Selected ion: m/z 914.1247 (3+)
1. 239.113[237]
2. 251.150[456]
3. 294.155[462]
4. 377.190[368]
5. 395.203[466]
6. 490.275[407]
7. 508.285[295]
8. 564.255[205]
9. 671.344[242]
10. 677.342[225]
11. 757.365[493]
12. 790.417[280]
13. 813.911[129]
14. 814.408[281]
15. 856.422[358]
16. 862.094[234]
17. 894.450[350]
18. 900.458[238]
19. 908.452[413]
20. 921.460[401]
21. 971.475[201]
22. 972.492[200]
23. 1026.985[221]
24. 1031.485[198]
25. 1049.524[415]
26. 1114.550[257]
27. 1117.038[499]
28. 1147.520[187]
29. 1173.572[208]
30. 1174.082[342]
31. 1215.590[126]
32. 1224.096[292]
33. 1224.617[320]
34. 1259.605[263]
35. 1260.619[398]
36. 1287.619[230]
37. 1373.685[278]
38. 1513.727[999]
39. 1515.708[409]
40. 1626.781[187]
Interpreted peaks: y4 at 564.255; y5 +L at 677.342; y6 +L at 790.417; y7 +M at 921.460; y8 +Q at 1049.524; y10 +TH at 1287.619; y12 +PE at 1513.727; y12 2+ at 757.365; y13 +L at 1626.781; y13 2+ at 813.911; y16 2+ +SVE at 971.475; y18 2+ +YQ at 1117.038; y19 2+ +I at 1173.572; y20 2+ +T at 1224.096; y21 3+ +H at 862.094; b2 +[+43.0058]-LH at 294.155; b3 +T at 395.203; b4 +I at 508.285; b5 +Y at 671.344; b9 at 1114.550; y17-NH3 2+ at 1026.985; y20-NH3 2+ at 1215.590; b3-H2O at 377.190; b4-H2O at 490.275; p-NH3 3+ at 908.452; internal HT at 239.113; y19 2+ isotope at 1174.082
Assignment: [+43.0058]-LHTIYQSVELPETHQMLLQTC[+57.0215]R
Estimated probability: 99%
Modified residues: carbamylation on the N-terminus and carbamidomethylation on C21
Share of listed intensity explained: 69%
Observed mass: 2739.352 Da

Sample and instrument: This one is from Homo sapiens. The experiment used HCD for fragmentation.